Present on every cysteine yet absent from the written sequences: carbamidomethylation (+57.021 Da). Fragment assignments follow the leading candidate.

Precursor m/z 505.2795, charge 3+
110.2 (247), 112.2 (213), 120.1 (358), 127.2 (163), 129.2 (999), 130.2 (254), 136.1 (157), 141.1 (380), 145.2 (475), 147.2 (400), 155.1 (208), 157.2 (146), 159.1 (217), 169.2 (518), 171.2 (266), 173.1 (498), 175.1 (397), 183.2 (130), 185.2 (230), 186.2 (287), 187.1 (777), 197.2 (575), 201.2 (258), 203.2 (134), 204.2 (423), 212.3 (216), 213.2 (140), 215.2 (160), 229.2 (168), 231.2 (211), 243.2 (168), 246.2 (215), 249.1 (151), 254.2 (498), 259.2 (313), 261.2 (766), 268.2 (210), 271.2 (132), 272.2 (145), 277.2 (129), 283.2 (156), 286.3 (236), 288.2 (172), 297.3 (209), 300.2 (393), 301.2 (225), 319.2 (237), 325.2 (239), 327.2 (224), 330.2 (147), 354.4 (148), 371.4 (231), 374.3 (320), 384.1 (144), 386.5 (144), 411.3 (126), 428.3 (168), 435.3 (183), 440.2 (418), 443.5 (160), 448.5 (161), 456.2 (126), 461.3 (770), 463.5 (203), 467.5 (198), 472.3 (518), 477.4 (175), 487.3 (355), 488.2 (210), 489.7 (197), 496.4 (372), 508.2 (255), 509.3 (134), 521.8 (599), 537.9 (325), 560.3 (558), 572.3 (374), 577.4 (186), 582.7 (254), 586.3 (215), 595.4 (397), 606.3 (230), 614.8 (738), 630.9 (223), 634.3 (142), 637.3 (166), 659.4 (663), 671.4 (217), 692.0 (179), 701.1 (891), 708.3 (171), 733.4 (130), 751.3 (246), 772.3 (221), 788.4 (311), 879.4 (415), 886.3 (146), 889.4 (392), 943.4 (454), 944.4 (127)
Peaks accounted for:
147.2 y1
204.2 y2
261.2 y3
374.3 y4
461.3 y5
560.3 y6
788.4 y8
889.4 y9
537.9 y11^2
595.4 y12^2
630.9 y13^2
197.2 b2
254.2 b3
325.2 b4
440.2 b5
428.3 b9^2
129.2 y1-H2O
186.2 y2-H2O
243.2 y3-H2O
169.2 a2
297.3 a4
659.4 y7 or y14^2
Interpretation: (+26)-LGGADGKTEVVSIGGK
Match probability: 0.80
Not ruled out: none in contention
Observed mass: 1512.817 Da

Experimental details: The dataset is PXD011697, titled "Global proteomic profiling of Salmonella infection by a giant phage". Source species: Salmonella phage SPN3US. Experimental condition: material: cells; medium: M9CA medium with glucose. Peptides were produced with trypsin as the protease. Measurements were performed with Orbitrap Fusion Lumos as the instrument. Fragment m/z values are accurate only to about 0.5.